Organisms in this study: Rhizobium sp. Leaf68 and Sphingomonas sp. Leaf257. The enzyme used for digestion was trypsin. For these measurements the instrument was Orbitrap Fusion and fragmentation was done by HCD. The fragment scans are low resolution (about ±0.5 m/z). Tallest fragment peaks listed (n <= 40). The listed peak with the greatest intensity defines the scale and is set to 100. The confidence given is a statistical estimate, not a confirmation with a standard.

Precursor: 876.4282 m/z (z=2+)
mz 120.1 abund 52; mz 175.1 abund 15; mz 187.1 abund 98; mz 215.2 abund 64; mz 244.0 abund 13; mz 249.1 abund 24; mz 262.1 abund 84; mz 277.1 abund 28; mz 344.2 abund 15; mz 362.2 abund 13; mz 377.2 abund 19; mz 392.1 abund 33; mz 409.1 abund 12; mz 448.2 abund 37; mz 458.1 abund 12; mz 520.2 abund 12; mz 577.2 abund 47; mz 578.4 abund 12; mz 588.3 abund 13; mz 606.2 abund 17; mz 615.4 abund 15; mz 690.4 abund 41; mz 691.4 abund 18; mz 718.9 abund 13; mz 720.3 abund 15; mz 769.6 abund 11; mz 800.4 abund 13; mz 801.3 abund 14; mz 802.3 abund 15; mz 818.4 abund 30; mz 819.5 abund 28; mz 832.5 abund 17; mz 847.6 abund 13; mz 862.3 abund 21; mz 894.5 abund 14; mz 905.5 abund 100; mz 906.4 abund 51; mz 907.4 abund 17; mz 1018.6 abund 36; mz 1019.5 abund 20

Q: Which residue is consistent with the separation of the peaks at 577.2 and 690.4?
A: Measured gap 113.2 versus residue mass 113.1: a match to leucine or isoleucine (L/I).

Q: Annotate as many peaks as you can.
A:
y1	175.1
y2	262.1
y3	377.2
y4	448.2
y5	577.2
y6	690.4
y7	818.4
y8	905.5
y9	1018.6
y13++	769.6
b2	215.2
b3	362.2
b5	606.2
b7	847.6
y7-H2O	800.4
b3-H2O	344.2
b5-H2O	588.3
a2	187.1
immonium F	120.1
y5 13C	578.4
y6 13C	691.4
y8 13C	906.4
y9 13C	1019.5

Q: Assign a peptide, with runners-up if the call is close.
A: TIFEDQLSQLEADSR (confidence 99%)

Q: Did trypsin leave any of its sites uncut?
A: Missed cleavages: none.

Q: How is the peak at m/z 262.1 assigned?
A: The peak at m/z 262.1 is assigned to y2, which represents the last 2 residues (SR), charge 1+.